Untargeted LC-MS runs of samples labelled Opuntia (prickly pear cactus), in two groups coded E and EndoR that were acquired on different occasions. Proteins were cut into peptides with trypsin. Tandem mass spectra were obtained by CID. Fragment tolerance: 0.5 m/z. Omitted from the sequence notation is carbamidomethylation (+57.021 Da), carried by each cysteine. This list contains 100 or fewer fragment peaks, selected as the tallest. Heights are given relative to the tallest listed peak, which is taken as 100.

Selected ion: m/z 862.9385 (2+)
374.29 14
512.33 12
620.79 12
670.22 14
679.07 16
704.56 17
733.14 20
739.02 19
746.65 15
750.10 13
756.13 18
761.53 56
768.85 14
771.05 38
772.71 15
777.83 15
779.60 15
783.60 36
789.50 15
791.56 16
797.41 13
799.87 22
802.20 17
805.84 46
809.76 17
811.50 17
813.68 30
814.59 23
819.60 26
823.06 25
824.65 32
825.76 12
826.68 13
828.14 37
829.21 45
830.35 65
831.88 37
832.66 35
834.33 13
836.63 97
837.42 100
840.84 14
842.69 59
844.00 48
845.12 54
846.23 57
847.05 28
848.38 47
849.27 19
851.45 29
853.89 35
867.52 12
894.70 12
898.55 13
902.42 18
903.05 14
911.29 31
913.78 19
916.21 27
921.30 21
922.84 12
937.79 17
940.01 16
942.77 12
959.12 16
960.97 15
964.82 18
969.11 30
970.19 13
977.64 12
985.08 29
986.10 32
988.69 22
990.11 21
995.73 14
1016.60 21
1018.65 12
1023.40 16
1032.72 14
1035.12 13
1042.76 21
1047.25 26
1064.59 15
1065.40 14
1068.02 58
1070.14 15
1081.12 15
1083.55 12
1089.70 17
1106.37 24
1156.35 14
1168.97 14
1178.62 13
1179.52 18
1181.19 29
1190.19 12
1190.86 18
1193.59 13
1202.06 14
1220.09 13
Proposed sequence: GM[Oxidation]PLEVITEFFAAGAR
Est. probability: 45%
Assignments: 853.89 (p-18^2), 986.10 (b9), 969.11 (y9), 1181.19 (y11), 739.02 (y7), 756.13 (b7), 970.19 (y9 iso1)